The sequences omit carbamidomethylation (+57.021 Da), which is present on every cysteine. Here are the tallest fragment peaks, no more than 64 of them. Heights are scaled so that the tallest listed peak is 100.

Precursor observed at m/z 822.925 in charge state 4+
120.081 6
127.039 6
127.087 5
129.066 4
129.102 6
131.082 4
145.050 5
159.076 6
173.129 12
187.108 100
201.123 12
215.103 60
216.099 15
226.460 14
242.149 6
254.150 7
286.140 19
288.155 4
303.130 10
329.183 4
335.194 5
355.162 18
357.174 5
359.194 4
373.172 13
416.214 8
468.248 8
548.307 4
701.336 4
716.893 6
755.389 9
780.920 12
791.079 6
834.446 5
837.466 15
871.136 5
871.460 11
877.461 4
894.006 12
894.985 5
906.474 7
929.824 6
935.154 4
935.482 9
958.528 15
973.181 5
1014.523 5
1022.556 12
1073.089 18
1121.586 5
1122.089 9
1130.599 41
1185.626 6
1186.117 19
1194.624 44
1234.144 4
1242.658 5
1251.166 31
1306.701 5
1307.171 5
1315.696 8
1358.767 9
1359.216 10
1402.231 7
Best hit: DVASLSSQLQDTQELLQEETRQKLNVSTK (confident)
Mods: none; Elemental formula: C137H234N40O53; Theoretical neutral mass: 3287.6845 Da; Matched intensity: 79%; Backbone bonds with an ion: 17 of 28; Protein match: Myosin-11 (MYH11, P35749); Protein's organism: Homo sapiens; Residues the ladder does not order: D1-V2, S6-Q8, E18-L24, N25-V26, T28-K29
Interpreted peaks: 129.102 (y1-H2O); 131.082 (int(AS-CO)); 159.076 (int(AS)); 173.129 (int(SL-CO)); 187.108 (a2); 201.123 (int(SL)); 215.103 (b2); 216.099 (int(SQ)); 242.149 (int(QL)); 286.140 (b3); 288.155 (int(SLS)); 303.130 (int(SSQ)); 329.183 (int(SQL)); 335.194 (y3); 355.162 (b4-H2O); 359.194 (int(ASLS)); 373.172 (b4); 416.214 (int(LSSQ)); 468.248 (b5-H2O); 548.307 (y5); 716.893 (y12^2); 780.920 (y13^2); 834.446 (y21^3); 837.466 (y14^2); 894.006 (y15^2); 935.154 (y24^3); 935.482 (y24^3 M+1); 958.528 (y16^2); 1014.523 (b27^3); 1022.556 (y17^2); 1073.089 (y18^2); 1121.586 (y19-H2O^2); 1122.089 (y19-NH3^2); 1130.599 (y19^2); 1185.626 (y20-H2O^2); 1186.117 (y20-NH3^2); 1194.624 (y20^2); 1242.658 (y21-NH3^2); 1251.166 (y21^2); 1402.231 (y24^2)

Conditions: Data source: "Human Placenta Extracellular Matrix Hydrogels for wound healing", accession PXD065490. Species: Homo sapiens. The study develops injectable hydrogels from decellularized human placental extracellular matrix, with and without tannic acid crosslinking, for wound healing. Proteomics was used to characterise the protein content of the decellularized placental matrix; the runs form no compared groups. Recorded for this sample: material: decellularized placental extracellular matrix. The digestion used trypsin. Acquisition instrument: Orbitrap Exploris 480.